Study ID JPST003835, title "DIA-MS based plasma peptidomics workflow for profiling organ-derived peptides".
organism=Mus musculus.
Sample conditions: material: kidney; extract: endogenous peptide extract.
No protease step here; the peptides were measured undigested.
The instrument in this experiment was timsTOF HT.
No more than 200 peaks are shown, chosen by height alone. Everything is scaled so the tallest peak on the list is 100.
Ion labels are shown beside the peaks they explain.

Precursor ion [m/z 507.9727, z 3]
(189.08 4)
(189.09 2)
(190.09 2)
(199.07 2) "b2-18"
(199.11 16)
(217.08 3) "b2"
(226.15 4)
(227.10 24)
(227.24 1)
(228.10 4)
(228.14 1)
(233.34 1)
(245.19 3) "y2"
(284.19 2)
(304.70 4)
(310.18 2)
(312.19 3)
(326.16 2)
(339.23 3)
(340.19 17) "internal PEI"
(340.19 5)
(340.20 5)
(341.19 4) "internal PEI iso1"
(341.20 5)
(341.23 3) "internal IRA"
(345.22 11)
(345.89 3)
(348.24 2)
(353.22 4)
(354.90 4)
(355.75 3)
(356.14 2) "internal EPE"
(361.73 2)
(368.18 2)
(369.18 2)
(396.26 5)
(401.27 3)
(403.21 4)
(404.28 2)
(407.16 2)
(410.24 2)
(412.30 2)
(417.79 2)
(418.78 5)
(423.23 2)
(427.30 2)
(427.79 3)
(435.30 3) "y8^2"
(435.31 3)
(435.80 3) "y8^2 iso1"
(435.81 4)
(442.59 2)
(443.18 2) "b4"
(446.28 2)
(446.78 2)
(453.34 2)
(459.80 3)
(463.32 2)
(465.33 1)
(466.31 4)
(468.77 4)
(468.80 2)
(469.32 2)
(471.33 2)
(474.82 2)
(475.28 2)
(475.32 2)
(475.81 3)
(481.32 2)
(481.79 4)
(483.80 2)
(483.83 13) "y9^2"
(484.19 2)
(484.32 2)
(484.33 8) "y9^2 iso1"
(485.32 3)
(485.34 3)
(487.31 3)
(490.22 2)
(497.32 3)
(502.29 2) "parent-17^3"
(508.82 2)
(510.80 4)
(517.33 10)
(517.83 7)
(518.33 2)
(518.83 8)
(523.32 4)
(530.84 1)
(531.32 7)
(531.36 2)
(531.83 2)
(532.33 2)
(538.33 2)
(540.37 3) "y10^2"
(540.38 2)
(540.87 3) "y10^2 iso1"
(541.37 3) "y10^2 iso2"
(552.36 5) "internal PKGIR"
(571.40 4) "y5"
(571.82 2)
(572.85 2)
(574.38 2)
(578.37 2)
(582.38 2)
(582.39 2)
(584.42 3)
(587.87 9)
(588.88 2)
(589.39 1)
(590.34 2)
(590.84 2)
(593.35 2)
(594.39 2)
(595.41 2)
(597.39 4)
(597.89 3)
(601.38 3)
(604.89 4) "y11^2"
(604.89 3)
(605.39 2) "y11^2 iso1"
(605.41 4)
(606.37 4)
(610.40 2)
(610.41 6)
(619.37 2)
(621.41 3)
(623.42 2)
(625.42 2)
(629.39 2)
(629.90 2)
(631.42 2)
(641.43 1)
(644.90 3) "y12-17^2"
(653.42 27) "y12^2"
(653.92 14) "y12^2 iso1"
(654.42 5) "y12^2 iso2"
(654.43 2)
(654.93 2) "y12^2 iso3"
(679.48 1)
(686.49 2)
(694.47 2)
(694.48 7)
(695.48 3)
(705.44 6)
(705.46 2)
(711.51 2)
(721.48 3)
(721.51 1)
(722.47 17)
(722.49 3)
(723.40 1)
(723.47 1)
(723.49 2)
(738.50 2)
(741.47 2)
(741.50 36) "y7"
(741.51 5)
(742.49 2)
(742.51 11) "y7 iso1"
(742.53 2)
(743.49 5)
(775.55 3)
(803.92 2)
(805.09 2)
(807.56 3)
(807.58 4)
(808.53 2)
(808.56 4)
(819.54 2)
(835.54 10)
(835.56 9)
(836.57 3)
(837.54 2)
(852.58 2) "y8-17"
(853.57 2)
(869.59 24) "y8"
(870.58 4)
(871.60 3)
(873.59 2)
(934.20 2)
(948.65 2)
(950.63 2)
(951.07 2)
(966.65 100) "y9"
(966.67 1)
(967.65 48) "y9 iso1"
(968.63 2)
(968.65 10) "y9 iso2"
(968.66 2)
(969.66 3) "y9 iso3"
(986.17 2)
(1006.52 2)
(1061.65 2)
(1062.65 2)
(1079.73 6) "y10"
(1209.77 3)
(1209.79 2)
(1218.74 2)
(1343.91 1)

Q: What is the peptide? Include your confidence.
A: SEPEIPKGIRAVLL
Estimated probability: 0.99
Lower-ranked matches: none close

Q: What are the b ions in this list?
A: b2 and b4.

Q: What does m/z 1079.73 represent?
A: Identity of m/z 1079.73: y10 - the last 10 residues (IPKGIRAVLL), charge 1+.